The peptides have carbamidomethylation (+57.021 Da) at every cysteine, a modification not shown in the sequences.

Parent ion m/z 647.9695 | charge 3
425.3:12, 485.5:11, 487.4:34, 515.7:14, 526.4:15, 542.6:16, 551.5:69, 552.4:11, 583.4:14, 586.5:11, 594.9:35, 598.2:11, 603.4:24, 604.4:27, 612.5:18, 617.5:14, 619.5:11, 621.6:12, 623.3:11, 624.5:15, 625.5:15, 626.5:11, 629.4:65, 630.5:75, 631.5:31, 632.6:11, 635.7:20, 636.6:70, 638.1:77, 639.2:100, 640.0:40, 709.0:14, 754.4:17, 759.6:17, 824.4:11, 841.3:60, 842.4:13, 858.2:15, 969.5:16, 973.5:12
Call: RLPTDFNEGASNNTYSR - 0.99
PTMs: none; Monoisotopic mass: 1940.8977 Da; Matched intensity: 35%; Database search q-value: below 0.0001; Precursor neutral mass: 1940.887 Da; Order not fixed by the main ion series: R1-D5, F6-E8, Y15-R17
Annotation:
y3: 425.3
y9 2+: 485.5
b8 2+: 487.4
b9 2+: 515.7
y4: 526.4
b10 2+: 551.5
b5: 583.4
b11 2+: 594.9
y5-NH3: 623.3
b13 2+: 709.0
y6: 754.4
b14 2+: 759.6
y7-NH3: 824.4
y7: 841.3
y7 isotope: 842.4
y9: 969.5
b8: 973.5

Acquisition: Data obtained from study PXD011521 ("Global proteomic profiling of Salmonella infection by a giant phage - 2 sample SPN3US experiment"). The digesting enzyme was trypsin. Acquisition was done on LTQ Orbitrap Velos. Fragments were measured at unit resolution, so match them within 0.5 m/z.